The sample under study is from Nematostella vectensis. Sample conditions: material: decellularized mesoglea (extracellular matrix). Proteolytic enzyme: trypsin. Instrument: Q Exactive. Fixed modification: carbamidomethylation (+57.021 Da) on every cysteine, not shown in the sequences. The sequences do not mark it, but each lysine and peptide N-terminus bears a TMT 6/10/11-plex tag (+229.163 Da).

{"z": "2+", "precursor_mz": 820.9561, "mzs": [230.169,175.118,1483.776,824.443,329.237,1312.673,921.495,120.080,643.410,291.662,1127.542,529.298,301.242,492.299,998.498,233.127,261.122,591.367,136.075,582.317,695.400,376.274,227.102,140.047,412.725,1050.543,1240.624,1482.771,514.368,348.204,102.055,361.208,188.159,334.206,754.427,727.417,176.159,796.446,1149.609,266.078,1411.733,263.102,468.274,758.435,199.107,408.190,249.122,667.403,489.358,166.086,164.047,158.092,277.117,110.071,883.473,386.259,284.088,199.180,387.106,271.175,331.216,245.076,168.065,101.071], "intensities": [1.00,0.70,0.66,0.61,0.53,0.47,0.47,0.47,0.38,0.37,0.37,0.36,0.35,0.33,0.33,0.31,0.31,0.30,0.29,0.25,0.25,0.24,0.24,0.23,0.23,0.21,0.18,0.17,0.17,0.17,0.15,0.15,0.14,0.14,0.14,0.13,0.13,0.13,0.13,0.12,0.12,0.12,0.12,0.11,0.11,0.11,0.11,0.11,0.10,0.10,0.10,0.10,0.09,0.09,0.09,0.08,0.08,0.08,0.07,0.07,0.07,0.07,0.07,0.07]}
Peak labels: 175.12 -> y1; 514.37 -> y4; 643.41 -> y5; 758.44 -> y6; 1050.54 -> y8; 1149.61 -> y9; 1312.67 -> y10; 329.24 -> b1; 492.30 -> b2; 591.37 -> b3; 754.43 -> b4; 883.47 -> b5; 998.50 -> b6; 1127.54 -> b7; 1240.62 -> b8; 158.09 -> y1-NH3; 271.18 -> y2-NH3; 301.24 -> a1; 102.06 -> E immonium; 136.08 -> Y immonium; 230.17 -> whole tag
Candidate: VYVYEDEILIR
Estimated confidence: very high, 99%
Mods: only the fixed ones
Error: -2.9 ppm
Bond coverage: 9 of 10
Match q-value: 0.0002
Neutral mass: 1639.898 Da
Order not shown by the fragments: none